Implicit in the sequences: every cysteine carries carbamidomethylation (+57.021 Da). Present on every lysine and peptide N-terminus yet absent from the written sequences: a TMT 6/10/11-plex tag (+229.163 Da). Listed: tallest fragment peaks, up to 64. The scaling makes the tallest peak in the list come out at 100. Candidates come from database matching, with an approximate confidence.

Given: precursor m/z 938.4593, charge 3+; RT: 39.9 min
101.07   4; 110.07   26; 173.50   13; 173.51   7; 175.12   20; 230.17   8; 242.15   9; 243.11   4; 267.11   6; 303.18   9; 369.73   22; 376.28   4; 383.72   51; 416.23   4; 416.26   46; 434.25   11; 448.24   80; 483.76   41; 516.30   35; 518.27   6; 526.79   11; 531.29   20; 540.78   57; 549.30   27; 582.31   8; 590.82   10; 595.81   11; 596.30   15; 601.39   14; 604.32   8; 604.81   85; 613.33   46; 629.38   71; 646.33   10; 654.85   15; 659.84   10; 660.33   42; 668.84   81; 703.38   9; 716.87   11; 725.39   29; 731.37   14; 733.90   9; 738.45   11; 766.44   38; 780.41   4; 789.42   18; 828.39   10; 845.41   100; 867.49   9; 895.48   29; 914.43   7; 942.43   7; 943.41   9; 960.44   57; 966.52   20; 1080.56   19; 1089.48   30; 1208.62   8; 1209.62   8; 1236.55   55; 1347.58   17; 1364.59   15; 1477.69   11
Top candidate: GTQLHEANQQLQFEN[Deamidated]NAEDLQR
Match confidence: very strong, 98%
Modified residues: deamidation on N15
Calculated mass: 2812.3579 Da
Mass error: -0.7 ppm
Explained intensity: 85%
Bond coverage: 19 of 21
Organism: Homo sapiens
Neutral mass: 2812.356 Da
Fragment matches:
101.07   4 Imm-Q; 110.07   26 Imm-H; 173.50   13 none; 173.51   7 none; 175.12   20 y1; 230.17   8 whole tag; 242.15   9 internal QL; 243.11   4 internal NQ; 267.11   6 internal HE; 303.18   9 y2; 369.73   22 none; 376.28   4 none; 383.72   51 b5++; 416.23   4 none; 416.26   46 y3; 434.25   11 none; 448.24   80 b6++; 483.76   41 b7++; 516.30   35 b3; 518.27   6 none; 526.79   11 none; 531.29   20 y4; 540.78   57 b8++; 549.30   27 none; 582.31   8 none; 590.82   10 none; 595.81   11 b9-H2O++; 596.30   15 b9-NH3++; 601.39   14 a4; 604.32   8 none; 604.81   85 b9++; 613.33   46 none; 629.38   71 b4; 646.33   10 none; 654.85   15 none; 659.84   10 b10-H2O++; 660.33   42 y5; 668.84   81 b10++; 703.38   9 none; 716.87   11 b11-NH3++; 725.39   29 b11++; 731.37   14 y6; 733.90   9 none; 738.45   11 a5; 766.44   38 b5; 780.41   4 b12-H2O++; 789.42   18 b12++; 828.39   10 y7-NH3; 845.41   100 y7; 867.49   9 a6; 895.48   29 b6; 914.43   7 none; 942.43   7 y8-H2O; 943.41   9 y8-NH3; 960.44   57 y8; 966.52   20 b7; 1080.56   19 b8; 1089.48   30 y9; 1208.62   8 b9; 1209.62   8 b9 M+1; 1236.55   55 y10; 1347.58   17 y11-NH3; 1364.59   15 y11; 1477.69   11 y12

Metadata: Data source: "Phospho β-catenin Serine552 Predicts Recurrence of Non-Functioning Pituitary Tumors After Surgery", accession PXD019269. Species sampled: Homo sapiens. Phosphoproteomic comparison of non-functioning pituitary neuroendocrine tumours grouped as non-invasive/non-recurrent, invasive and recurrent, aiming to find phosphorylation markers of recurrence after surgery. Tumour lysates were pooled per subgroup, TMT 4-plex labelled, combined, fractionated into 12 fractions and each fraction run in duplicate. Experimental condition: material: pituitary tumour tissue; clinical group: non-functioning pituitary tumour; extract: TiO2 phosphopeptide enrichment; tmt channels: non-invasive/non-recurrent (126), invasive (127, 129), recurrent (130); fraction: bRPLC fraction 7. Protease used: trypsin. Data were collected with HCD fragmentation on LTQ Orbitrap.